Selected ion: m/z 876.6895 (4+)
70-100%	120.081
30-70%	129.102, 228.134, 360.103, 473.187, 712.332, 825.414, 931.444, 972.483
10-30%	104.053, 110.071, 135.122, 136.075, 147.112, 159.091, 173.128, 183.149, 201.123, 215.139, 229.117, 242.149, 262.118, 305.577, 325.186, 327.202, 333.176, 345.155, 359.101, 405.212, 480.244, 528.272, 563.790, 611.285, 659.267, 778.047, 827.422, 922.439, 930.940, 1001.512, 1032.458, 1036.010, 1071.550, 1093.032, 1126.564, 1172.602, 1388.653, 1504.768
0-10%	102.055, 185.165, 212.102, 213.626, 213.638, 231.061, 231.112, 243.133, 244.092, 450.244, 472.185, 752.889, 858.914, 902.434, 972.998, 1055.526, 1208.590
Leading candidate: LNVKNEELDAMMKEASGPINFTVFLTMFGEK [very high, 99%]
Modifications: none
Calculated mass: 3502.7186 Da
Share of listed intensity explained: 69%
Bond coverage: 20 of 30
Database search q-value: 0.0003
Order not fixed by the main ion series: L1-N2, K4-E7, L8-D9, K13-A15, P18-I19, G29-E30
Peak labels: y1 (147.112), y3 (333.176), y4 (480.244), y5 (611.285), y6 (712.332), y7 (825.414), y8 (972.483), y9 (1071.550), y10 (1172.602), b2 (228.134), b3 (327.202), b7 (827.422), b9 (1055.526), b9²⁺ (528.272), b10 (1126.564), b10²⁺ (563.790), b12 (1388.653), b15²⁺ (858.914), b16²⁺ (902.434), b17²⁺ (930.940), b19²⁺ (1036.010), b20²⁺ (1093.032), b21³⁺ (778.047), y1-H2O (129.102), b7-H2O²⁺ (405.212), TV-CO internal (173.128), TV internal (201.123), LT internal (215.139), LD internal (229.117), EL internal (243.133), NE internal (244.092), NF internal (262.118), PIN internal (325.186), immonium E (102.055), immonium M (104.053), immonium F (120.081), b17²⁺ iso1 (931.444)

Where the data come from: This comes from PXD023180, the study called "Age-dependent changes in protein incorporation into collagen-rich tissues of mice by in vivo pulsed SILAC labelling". Organism: Mus musculus. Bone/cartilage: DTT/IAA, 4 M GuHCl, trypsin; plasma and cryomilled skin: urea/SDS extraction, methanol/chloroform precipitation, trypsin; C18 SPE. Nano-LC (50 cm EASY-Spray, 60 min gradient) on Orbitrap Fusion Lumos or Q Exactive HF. Sample conditions: treatment: pulsed SILAC heavy lysine diet. The enzyme used for digestion was trypsin. Fragmentation method: HCD.